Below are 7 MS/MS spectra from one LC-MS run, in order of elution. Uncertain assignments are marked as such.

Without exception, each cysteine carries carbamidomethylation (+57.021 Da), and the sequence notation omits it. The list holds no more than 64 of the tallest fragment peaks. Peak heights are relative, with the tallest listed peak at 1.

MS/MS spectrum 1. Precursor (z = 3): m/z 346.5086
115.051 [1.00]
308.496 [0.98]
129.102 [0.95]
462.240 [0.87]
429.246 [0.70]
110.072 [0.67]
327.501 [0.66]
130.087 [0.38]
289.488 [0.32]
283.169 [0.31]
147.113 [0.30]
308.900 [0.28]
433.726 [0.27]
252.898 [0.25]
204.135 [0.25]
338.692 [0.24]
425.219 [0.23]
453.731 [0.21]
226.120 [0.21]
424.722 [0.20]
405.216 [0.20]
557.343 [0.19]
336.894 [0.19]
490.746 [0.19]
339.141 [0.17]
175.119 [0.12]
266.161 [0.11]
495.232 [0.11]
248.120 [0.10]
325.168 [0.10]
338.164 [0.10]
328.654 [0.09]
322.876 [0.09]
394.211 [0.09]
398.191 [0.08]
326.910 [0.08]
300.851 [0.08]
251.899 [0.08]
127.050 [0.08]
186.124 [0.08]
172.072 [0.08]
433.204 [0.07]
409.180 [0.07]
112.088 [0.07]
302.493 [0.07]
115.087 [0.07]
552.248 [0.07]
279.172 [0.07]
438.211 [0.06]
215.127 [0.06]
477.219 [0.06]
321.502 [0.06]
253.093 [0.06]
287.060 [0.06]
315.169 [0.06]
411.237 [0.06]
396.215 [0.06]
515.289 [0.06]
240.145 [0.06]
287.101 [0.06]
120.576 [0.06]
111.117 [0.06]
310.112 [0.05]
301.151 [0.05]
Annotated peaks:
  147.113 y1 +K
  204.135 y2 +G
  429.246 y4 +PQ
  215.127 y4 2+
  557.343 y5 +K
  279.172 y5 2+
  405.216 y7 2+ +DH
  433.726 y8 2+ +G
  289.488 y8 3+
  462.240 y9 2+ +G
  308.496 y9 3+
  490.746 y10 2+ +G
  327.501 y10 3+
  115.051 b2 +GG
  172.072 b3 +G
  129.102 y1-H2O
  130.087 y1-NH3
  186.124 y2-H2O
  315.169 y3-NH3
  411.237 y4-H2O
  396.215 y7-H2O 2+
  424.722 y8-H2O 2+
  425.219 y8-NH3 2+
  453.731 y9-NH3 2+
  409.180 b9-NH3 2+
  226.120 int. PQ
  253.093 int. DH
  266.161 int. HK
  287.101 int. GGGD
  438.211 int. GDHK
  110.072 immonium H
Candidate peptides:
  GGGGDHKPQGK (secure)

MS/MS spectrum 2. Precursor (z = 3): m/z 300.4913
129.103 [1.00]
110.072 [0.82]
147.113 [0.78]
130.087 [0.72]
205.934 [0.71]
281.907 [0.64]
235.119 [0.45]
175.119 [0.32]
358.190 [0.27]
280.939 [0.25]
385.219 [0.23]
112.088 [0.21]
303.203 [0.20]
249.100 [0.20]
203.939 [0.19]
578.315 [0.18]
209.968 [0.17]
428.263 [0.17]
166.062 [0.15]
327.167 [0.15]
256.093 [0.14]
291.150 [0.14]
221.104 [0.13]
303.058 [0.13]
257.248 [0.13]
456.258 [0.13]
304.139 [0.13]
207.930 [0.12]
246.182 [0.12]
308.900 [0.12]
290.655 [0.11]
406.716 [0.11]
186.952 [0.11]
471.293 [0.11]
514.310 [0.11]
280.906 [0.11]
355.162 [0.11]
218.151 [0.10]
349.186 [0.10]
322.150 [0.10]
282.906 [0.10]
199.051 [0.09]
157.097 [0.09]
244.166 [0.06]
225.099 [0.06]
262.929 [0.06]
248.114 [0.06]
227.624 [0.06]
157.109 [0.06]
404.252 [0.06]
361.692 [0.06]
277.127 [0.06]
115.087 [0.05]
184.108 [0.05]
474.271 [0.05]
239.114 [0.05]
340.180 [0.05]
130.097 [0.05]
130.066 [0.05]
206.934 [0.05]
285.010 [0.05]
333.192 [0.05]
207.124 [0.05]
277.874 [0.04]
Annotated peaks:
  147.113 y1 +K
  246.182 y2 +V
  303.203 y3 +G
  404.252 y4 +T
  578.315 y6 +SS
  358.190 y7 2+ +H
  406.716 y8 2+ +P
  322.150 b3 +SPH
  129.103 y1-H2O
  130.087 y1-NH3
  349.186 y7-H2O 2+
  304.139 b3-H2O
  157.097 a2
  110.072 immonium H
Candidate peptides:
  SPHSSTGVK (secure)

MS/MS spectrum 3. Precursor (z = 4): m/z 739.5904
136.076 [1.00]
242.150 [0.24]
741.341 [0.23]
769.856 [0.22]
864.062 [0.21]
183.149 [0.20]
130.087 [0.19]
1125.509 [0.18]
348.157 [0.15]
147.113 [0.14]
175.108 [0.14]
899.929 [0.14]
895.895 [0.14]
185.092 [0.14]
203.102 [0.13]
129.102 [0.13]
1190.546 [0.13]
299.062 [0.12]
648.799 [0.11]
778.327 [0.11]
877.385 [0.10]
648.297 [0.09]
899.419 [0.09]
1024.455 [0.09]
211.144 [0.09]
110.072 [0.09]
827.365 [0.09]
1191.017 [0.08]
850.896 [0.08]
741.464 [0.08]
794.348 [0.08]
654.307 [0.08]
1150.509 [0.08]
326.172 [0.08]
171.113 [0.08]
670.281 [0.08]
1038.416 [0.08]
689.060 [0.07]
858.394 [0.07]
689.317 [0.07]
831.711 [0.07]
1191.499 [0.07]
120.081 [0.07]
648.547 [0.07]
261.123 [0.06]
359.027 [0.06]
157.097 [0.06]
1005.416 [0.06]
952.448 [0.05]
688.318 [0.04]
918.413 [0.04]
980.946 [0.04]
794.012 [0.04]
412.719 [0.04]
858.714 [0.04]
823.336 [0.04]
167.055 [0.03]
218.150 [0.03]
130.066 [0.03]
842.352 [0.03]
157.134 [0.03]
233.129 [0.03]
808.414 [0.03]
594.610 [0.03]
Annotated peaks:
  147.113 y1 +K
  218.150 y2 +A
  688.318 y6
  1150.509 y10
  741.341 y13 2+ +PPH
  769.856 y14 2+ +G
  827.365 y15 2+ +N[Deamidated]
  895.895 y16 2+ +H
  952.448 y17 2+ +I
  794.012 y21 3+
  831.711 y22 3+ +I
  864.062 y23 3+ +P
  648.297 y23 4+
  918.413 y24 3+ +Y
  689.060 y24 4+
  203.102 b2 +TT
  129.102 y1-H2O
  130.087 y1-NH3
  185.092 b2-H2O
  348.157 b3-H2O
  1125.509 b20-H2O 2+
  175.108 a2
  183.149 int. PI-CO
  211.144 int. PI
  233.129 int. YP-CO
  261.123 int. YP
  326.172 int. PID
  110.072 immonium H
  120.081 immonium F
  136.076 immonium Y
  648.547 y23 4+ 13C
  648.799 y23 4+ 13C2
  689.317 y24 4+ 13C
  794.348 y21 3+ 13C
Candidate peptides:
  TTYPIDETMIHN[Deamidated]GPPHNSNFGYSYAK (secure)

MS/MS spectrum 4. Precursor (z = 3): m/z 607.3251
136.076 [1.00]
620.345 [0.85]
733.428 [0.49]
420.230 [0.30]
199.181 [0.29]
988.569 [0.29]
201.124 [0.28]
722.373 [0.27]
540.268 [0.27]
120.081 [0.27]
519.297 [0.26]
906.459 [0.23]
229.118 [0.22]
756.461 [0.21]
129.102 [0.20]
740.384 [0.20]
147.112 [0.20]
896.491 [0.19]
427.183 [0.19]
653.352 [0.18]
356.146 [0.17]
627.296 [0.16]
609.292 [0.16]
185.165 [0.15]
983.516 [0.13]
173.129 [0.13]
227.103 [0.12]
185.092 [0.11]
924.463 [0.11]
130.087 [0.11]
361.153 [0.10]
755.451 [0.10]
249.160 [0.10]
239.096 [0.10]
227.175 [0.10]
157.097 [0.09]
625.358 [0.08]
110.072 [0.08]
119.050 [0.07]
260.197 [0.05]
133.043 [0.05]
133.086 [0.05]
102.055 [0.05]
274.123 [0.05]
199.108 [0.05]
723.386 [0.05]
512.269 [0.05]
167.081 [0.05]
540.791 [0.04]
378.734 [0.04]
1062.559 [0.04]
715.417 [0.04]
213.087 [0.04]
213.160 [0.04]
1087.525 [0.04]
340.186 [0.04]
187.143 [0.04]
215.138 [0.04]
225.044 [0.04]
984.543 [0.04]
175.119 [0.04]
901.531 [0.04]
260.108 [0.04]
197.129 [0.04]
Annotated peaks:
  147.112 y1 +K
  260.197 y2 +L
  420.230 y3 +C
  519.297 y4 +V
  620.345 y5 +T
  733.428 y6 +L
  896.491 y7 +Y
  983.516 y8 +S
  540.791 y9 2+ +P
  340.186 b3 +IPE
  540.268 b5 +EA
  653.352 b6 +L
  740.384 b7 +S
  924.463 b9 +PS
  1087.525 b10 +Y
  129.102 y1-H2O
  130.087 y1-NH3
  715.417 y6-H2O
  1062.559 y9-H2O
  722.373 b7-H2O
  906.459 b9-H2O
  512.269 a5
  625.358 a6
  157.097 int. SP-CO
  167.081 int. SP-H2O
  173.129 int. LS-CO
  185.092 int. SP
  187.143 int. LT-CO
  197.129 int. LT-H2O
  199.108 int. PE-CO
  201.124 int. LS
  215.138 int. LT
  227.103 int. PE
  260.108 int. VC
  274.123 int. CL
  356.146 int. PEE
  361.153 int. TVC
  427.183 int. PEEA
  627.296 int. PEEALS
  102.055 immonium E
  133.043 immonium C(cam)
  136.076 immonium Y
Candidate peptides:
  IPEEALSPSYLTVCLK (secure)

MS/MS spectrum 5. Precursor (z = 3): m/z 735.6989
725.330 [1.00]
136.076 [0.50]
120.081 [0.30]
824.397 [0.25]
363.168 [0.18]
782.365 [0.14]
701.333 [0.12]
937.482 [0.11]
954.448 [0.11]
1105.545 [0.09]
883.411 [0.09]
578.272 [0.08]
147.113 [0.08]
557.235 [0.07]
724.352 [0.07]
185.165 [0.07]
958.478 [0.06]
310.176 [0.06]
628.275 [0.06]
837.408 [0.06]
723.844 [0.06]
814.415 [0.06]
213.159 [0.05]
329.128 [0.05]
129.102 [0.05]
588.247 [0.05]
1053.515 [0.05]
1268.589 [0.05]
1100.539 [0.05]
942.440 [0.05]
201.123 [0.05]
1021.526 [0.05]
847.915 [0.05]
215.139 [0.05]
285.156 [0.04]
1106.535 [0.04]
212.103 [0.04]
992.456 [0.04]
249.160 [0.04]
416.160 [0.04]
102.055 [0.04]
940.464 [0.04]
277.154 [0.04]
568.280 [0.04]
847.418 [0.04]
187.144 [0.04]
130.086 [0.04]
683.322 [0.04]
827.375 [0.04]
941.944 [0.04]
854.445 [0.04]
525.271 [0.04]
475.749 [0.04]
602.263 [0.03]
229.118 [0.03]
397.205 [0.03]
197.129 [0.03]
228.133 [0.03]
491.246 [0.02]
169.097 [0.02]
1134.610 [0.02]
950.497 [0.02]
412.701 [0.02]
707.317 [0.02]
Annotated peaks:
  147.113 y1 +K
  310.176 y2 +Y
  397.205 y3 +S
  557.235 y4 +C
  628.275 y5 +A
  725.330 y6 +P
  363.168 y6 2+
  824.397 y7 +V
  412.701 y7 2+
  937.482 y8 +L
  1100.539 y9 +Y
  215.139 b2 +IT
  602.263 b5 +EEE
  701.333 b6 +V
  814.415 b7 +I
  958.478 b9 +SG
  1105.545 b10 +F
  1268.589 b11 +Y
  129.102 y1-H2O
  130.086 y1-NH3
  707.317 y6-H2O
  197.129 b2-H2O
  683.322 b6-H2O
  940.464 b9-H2O
  187.144 a2
  169.097 int. PA
  185.165 int. VI-CO
  201.123 int. IS
  213.159 int. VI
  229.118 int. EV
  249.160 int. YL-CO
  277.154 int. YL
  329.128 int. PAC
  416.160 int. PACS
  102.055 immonium E
  120.081 immonium F
  136.076 immonium Y
Candidate peptides:
  ITEEEVISGFYLVPACSYK (secure)

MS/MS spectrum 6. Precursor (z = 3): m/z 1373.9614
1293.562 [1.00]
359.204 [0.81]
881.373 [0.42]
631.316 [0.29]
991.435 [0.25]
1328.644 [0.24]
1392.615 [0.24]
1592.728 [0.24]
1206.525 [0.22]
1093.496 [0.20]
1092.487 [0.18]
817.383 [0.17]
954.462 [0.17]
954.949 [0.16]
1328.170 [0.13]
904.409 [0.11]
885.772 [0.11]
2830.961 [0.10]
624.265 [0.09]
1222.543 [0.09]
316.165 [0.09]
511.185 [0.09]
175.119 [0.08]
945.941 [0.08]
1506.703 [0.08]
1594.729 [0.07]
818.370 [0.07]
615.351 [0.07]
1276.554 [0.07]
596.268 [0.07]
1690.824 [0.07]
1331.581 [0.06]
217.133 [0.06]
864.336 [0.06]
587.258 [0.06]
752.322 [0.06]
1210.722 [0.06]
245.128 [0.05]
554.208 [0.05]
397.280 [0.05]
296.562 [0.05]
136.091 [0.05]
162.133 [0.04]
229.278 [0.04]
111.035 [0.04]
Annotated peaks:
  175.119 y1 +R
  359.204 y3 +PS
  631.316 y6 +GSQ
  316.165 y6 2+
  817.383 y8 +GE
  904.409 y9 +S
  991.435 y10 +S
  1092.487 y11 +T
  1206.525 y12 +N
  1293.562 y13 +S
  1392.615 y14 +V
  1592.728 y16 +SL
  954.462 y19 2+ +PFA
  511.185 b4
  624.265 b5 +I
  752.322 b6 +Q
  881.373 b7 +E
  1222.543 b10 +PML
  245.128 y2-NH3
  1276.554 y13-NH3
  945.941 y19-NH3 2+
  864.336 b7-NH3
  615.351 int. PFASLV
  1093.496 y11 13C
Candidate peptides:
  MYTDIQEPMLSAAQEQFGGN[Deamidated]PFASLVSNTSSGEGSQPSR (outside chance)
  MYTDIQEPMLSAAQEQFGGNPFASLVSNTSSGEGSQPSR via the M+1 peak (outside chance)
  MYTDIQEPMLSAAQEQ[Deamidated]FGGNPFASLVSNTSSGEGSQPSR (outside chance)
  MYTDIQEPMLSAAQ[Deamidated]EQFGGNPFASLVSNTSSGEGSQPSR (outside chance)

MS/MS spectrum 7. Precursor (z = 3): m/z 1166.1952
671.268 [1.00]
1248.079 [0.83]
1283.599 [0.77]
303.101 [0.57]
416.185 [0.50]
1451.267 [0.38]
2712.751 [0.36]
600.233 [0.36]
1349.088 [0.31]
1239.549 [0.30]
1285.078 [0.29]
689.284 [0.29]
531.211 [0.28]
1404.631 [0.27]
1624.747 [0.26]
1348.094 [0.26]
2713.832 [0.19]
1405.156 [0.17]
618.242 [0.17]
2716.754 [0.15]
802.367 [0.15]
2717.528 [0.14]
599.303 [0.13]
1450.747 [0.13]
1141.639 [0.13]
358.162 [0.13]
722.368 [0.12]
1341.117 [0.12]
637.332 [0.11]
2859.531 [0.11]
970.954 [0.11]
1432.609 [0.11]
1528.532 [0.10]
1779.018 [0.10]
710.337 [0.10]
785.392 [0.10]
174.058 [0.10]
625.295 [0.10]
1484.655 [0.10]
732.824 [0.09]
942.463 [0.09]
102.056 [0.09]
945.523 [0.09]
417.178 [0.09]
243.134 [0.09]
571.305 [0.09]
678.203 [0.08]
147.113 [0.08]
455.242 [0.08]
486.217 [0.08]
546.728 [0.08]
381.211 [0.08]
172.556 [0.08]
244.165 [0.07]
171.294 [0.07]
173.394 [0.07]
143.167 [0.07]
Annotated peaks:
  147.113 y1 +K
  381.211 y3 +FS
  637.332 y6 +GQA
  942.463 y9 +SAF
  1624.747 y15
  1248.079 y23 2+
  1283.599 y24 2+ +A
  1348.094 y25 2+ +E
  1404.631 y26 2+ +L
  174.058 b1 +[Acetyl]-M
  303.101 b2 +E
  416.185 b3 +L
  531.211 b4 +D
  618.242 b5 +S
  689.284 b6 +A
  802.367 b7 +L
  1239.549 y23-NH3 2+
  600.233 b5-H2O
  671.268 b6-H2O
  243.134 int. EL
  358.162 int. ELD
  102.056 immonium E
Candidate peptides:
  [Acetyl]-MELDSALEAPSQEDSNLSEELSHSAFGQAFSK (probable)

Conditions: The sample is from Homo sapiens. The sample: material: cell line; strain: OVCA433. Protease: trypsin. Ions fragmented via HCD.